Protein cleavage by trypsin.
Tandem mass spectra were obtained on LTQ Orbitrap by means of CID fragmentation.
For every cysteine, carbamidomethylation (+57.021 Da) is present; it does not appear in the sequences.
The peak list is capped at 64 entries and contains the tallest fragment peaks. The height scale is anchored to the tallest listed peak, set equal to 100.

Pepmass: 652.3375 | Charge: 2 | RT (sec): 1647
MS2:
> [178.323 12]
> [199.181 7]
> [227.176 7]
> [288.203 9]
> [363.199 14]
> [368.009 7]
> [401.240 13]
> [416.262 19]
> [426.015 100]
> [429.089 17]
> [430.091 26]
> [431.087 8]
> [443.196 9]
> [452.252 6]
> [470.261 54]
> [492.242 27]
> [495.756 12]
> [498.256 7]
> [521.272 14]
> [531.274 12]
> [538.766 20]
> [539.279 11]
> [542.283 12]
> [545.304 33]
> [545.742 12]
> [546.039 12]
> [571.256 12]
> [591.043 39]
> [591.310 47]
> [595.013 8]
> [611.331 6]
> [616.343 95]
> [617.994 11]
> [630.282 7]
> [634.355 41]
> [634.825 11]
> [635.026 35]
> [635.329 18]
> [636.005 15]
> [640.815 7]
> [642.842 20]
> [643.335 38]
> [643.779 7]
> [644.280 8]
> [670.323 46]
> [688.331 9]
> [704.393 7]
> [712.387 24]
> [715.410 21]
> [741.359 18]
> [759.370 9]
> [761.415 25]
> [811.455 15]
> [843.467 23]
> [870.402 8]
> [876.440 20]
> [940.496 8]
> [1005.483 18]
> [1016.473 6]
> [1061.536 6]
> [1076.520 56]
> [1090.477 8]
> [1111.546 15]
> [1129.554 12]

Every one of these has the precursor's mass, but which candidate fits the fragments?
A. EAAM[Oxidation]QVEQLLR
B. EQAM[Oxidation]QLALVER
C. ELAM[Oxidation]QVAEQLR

C: ELAM[Oxidation]QVAEQLR.

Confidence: firm
Peak labels: y2 (288.203), y3 (416.262), y4 (545.304), y5 (616.343), y6 (715.410), y7 (843.467), y8++ (495.756), y9 (1061.536), y9++ (531.274), b6 (688.331), b7 (759.370), b9 (1016.473), b10 (1129.554), b4-H2O (443.196), b5-H2O (571.256), b6-H2O (670.323), b7-H2O (741.359), b8-H2O (870.402), b10-H2O (1111.546), precursor-H2O++ (643.335)